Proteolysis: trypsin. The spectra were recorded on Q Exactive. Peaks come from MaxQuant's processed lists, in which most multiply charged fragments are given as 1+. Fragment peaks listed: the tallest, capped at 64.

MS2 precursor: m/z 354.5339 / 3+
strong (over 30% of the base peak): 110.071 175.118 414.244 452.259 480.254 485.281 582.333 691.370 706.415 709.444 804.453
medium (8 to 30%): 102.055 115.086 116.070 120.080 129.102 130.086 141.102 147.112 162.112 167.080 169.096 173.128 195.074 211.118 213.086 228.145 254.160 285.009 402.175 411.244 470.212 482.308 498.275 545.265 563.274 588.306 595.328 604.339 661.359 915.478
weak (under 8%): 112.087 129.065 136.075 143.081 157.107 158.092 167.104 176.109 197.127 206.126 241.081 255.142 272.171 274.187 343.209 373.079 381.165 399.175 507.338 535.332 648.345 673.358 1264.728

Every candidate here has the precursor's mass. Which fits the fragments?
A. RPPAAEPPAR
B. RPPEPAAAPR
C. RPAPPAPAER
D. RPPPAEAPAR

Chosen: B (RPPEPAAAPR).

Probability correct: 99%
Ions assigned: 175.118 y1, 272.171 y2, 343.209 y3, 414.244 y4, 485.281 y5, 582.333 y6, 254.160 b2, 176.109 b3^2, 480.254 b4, 648.345 b6, 157.107 y1-18, 158.092 y1-17, 255.142 y2-17, 167.104 b3-18^2, 452.259 a4, 102.055 immonium E, 112.087 immonium R-17